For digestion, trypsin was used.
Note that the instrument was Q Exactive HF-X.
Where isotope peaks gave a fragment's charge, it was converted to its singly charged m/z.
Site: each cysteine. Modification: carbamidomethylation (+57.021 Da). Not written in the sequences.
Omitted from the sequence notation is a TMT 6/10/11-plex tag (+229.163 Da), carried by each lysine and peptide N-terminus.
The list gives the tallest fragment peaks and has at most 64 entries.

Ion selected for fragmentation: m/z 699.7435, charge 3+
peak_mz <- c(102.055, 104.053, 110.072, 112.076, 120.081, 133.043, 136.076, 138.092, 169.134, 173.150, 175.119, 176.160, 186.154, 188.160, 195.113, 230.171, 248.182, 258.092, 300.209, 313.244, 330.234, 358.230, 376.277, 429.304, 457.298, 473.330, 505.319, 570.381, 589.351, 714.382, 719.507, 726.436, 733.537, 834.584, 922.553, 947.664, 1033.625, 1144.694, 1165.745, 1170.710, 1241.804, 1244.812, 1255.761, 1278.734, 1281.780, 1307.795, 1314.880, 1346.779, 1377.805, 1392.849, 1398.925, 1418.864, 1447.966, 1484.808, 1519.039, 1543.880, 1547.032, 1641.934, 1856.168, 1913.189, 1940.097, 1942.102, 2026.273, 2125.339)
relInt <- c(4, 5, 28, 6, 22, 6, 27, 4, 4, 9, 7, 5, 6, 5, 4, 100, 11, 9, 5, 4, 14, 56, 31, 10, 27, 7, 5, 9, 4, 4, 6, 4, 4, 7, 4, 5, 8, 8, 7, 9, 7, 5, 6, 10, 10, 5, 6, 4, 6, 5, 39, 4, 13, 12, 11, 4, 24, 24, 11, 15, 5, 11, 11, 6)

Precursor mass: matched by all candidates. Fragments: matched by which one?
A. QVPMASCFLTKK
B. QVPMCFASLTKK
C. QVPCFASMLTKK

C - QVPCFASMLTKK. Matched b and y fragment ions: 7 for A, 7 for B and 9 for C.

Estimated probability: 99%
Interpreted peaks: Imm-M (104.05), Imm-F (120.08), Imm-C(cam) (133.04), whole tag (230.17), a1 (330.23), b1 (358.23), y1 (376.28), a2 (429.30), b2 (457.30), b4 (714.38), y2 (733.54), y3 (834.58), y4 (947.66), y6 (1165.75), y9 (1543.88)